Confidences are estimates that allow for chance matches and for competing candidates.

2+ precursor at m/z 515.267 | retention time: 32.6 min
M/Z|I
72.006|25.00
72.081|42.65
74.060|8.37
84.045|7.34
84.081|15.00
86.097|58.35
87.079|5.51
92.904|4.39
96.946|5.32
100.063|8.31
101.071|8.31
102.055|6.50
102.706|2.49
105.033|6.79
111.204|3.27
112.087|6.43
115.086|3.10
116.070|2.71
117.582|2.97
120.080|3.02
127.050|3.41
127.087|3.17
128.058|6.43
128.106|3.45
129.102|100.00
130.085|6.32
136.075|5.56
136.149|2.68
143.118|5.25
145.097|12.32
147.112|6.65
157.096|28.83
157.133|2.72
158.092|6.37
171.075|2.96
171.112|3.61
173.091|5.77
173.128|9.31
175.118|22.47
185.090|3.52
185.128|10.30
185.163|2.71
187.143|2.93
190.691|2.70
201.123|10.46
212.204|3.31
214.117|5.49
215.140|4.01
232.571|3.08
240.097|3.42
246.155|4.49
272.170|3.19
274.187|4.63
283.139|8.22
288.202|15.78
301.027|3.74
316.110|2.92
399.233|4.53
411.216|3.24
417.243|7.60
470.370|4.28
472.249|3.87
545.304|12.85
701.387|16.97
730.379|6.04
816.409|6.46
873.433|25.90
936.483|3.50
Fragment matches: immonium V 72.081, immonium E-18 84.045, immonium L/I 86.097, immonium Q 101.071, immonium E 102.055, immonium R-17 112.087, a2 129.102, b2 157.096, y1-17 158.092, y1 175.118, b3 214.117, y2 288.202, y3-18 399.233, y3 417.243, y4 545.304, y6 701.387, y7 816.409, y8 873.433
What it could be:
- GVGDGVQELR - 0.99
Formula: C42H72N14O16
Intensity explained: 59%
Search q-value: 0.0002
Protein match: Addiction module killer protein (NITMOv2_0924, A0A0K2G8S4)
Protein positions: 55-64
Measured neutral mass: 1028.519 Da

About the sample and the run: Taxonomy: Nitrospira moscoviensis. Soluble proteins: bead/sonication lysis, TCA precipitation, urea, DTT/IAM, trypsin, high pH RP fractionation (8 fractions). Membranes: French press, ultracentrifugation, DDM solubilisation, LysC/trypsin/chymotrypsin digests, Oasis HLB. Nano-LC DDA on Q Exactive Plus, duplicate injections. Digest: trypsin.